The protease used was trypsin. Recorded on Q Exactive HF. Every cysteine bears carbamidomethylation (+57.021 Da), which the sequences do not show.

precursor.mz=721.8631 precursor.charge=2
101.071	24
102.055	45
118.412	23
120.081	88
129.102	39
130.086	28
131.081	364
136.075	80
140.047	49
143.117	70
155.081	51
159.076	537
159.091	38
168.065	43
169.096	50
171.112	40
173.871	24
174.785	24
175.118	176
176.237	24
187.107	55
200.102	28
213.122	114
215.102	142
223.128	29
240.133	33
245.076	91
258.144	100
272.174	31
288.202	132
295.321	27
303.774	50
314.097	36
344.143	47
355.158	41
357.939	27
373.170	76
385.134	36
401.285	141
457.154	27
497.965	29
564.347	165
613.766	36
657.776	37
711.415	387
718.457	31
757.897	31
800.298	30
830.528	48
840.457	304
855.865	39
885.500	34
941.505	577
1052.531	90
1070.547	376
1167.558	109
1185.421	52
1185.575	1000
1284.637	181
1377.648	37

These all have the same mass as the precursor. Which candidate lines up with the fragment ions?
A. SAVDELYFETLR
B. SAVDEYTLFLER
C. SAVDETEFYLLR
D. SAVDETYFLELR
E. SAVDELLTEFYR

Best fit: C

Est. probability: 99%
Annotated peaks:
102.055	Imm-E
120.081	Imm-F
131.081	a2
136.075	Imm-Y
143.117	int AV-28
159.076	b2
171.112	int AV
175.118	y1
187.107	int VD-28
215.102	int VD
240.133	b3-18
245.076	int DE
258.144	b3
288.202	y2
344.143	int VDE
355.158	b4-18
373.170	b4
401.285	y3
564.347	y4
711.415	y5
840.457	y6
941.505	y7
1052.531	y8-18
1070.547	y8
1167.558	y9-18
1185.575	y9
1284.637	y10